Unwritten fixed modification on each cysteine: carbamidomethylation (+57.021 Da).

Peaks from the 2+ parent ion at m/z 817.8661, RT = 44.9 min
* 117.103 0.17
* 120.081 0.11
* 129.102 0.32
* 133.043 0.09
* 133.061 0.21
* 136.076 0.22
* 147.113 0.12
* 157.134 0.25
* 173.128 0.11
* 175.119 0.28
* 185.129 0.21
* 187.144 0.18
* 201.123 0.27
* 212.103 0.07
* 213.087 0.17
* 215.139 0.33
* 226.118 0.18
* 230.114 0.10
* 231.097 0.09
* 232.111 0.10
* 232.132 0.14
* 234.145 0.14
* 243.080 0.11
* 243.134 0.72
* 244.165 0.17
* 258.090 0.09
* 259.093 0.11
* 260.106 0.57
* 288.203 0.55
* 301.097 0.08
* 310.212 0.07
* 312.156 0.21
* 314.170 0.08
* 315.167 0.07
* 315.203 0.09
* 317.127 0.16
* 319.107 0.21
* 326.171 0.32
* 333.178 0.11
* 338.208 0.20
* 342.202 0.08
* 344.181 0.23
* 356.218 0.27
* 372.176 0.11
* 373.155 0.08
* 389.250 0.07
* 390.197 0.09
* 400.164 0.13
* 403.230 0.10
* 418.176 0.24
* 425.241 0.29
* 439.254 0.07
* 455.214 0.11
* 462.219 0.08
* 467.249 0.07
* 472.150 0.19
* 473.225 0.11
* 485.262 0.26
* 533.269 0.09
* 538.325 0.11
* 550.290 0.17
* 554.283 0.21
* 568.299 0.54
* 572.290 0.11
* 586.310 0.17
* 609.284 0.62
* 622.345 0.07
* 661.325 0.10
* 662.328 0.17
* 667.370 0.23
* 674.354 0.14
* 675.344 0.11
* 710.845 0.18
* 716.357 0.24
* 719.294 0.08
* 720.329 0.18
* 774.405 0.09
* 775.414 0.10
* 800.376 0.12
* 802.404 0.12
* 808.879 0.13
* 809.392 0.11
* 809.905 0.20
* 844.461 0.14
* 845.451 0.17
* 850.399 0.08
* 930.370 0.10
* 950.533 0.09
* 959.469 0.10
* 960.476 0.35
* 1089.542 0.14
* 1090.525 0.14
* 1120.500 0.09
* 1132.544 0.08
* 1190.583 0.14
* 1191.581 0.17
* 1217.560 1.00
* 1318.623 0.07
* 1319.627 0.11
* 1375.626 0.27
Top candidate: VCGTPCGTQGVDDLR (99%)
Calculated monoisotopic mass: 1633.7188 Da
Precursor mass error: -0.7 ppm
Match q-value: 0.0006
Protein match: Uncharacterized protein (GL50803_0010808, A8BAZ8)
Protein positions: 34-48
Organism: Giardia intestinalis
Measured neutral mass: 1633.718 Da
Order taken from the database: V1-C2, G7-T8, G10-D12
Identified fragments: 175.119 = y1; 288.203 = y2; 403.230 = y3; 674.354 = y6; 802.404 = y7; 960.476 = y9; 1120.500 = y10; 1217.560 = y11; 609.284 = y11^2; 1375.626 = y13; 260.106 = b2; 317.127 = b3; 418.176 = b4; 400.164 = b4-H2O; 232.111 = a2; 301.097 = int CGT-H2O; 319.107 = int CGT; 133.043 = immonium C(cam)

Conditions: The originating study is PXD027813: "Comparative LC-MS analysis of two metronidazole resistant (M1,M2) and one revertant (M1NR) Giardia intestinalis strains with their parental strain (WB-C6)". The sample material stems from Giardia lamblia ATCC 50803. Proteomic comparison of two UV-mutagenesis-derived, in vitro selected metronidazole-resistant Giardia intestinalis lines (M1, M2) and a spontaneous sensitive revertant (M1NR) with their parental line WB-C6, to find changes underlying metronidazole resistance. Four replicates per line were grown without metronidazole; M1 was also grown with 20 µM metronidazole. Sample conditions: material: trophozoite cells; medium: TYI-S-33; strain: WB-C6; genotype: parental, metronidazole sensitive. Cleavage enzyme: trypsin. Fragmentation was carried out by HCD, with Q Exactive Plus as the instrument.